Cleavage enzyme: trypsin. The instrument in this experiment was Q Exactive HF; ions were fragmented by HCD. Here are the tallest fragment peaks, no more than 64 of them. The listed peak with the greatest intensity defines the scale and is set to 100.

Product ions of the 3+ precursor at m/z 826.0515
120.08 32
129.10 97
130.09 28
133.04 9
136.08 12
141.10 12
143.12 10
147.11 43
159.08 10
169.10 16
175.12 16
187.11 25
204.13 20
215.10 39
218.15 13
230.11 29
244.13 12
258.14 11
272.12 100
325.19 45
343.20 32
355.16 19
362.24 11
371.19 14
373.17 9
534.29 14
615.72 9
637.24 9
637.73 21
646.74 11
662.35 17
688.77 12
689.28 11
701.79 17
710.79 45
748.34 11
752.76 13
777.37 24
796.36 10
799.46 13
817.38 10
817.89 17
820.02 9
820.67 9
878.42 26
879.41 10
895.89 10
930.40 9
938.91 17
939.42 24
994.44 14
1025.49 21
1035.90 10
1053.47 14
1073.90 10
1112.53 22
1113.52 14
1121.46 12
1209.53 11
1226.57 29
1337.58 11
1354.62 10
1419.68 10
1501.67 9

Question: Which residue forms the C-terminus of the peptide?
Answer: K, lysine.

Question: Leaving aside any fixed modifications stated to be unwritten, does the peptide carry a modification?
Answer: Yes. The peptide carries the following: carbamidomethylation on D19.

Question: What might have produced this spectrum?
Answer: VDGVTQSSSNFQNSFTDQD(+57.02)SKK (90%)

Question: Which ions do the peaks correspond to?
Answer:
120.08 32 Imm-F
129.10 97 y1-H2O
130.09 28 y1-NH3
133.04 9 ?
136.08 12 ?
141.10 12 ?
143.12 10 ?
147.11 43 y1
159.08 10 ?
169.10 16 ?
175.12 16 ?
187.11 25 a2
204.13 20 ?
215.10 39 b2
218.15 13 ?
230.11 29 TQ internal
244.13 12 a3
258.14 11 GVT internal
272.12 100 b3
325.19 45 ?
343.20 32 a4
355.16 19 ?
362.24 11 y3
371.19 14 b4
373.17 9 ?
534.29 14 y4
615.72 9 ?
637.24 9 ?
637.73 21 ?
646.74 11 ?
662.35 17 y5
688.77 12 ?
689.28 11 ?
701.79 17 ?
710.79 45 ?
748.34 11 ?
752.76 13 ?
777.37 24 y6
796.36 10 ?
799.46 13 ?
817.38 10 ?
817.89 17 ?
820.02 9 ?
820.67 9 ?
878.42 26 y7
879.41 10 ?
895.89 10 ?
930.40 9 y16-NH3(2+)
938.91 17 y16(2+)
939.42 24 y16(2+)+i
994.44 14 y17-NH3(2+)
1025.49 21 y8
1035.90 10 ?
1053.47 14 y18(2+)
1073.90 10 ?
1112.53 22 y9
1113.52 14 ?
1121.46 12 ?
1209.53 11 y10-NH3
1226.57 29 y10
1337.58 11 y11-NH3
1354.62 10 y11
1419.68 10 ?
1501.67 9 y12

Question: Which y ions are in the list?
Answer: y1, y3, y4, y5, y6, y7, y8, y9, y10, y11, y12, y16 and y18.

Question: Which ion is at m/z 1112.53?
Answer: m/z 1112.53 is due to y9, that is, the last 9 residues (SFTDQDSKK), charge 1+.

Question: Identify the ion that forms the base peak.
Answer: m/z 272.12 represents b3, namely the first 3 residues (VDG), charge 1+.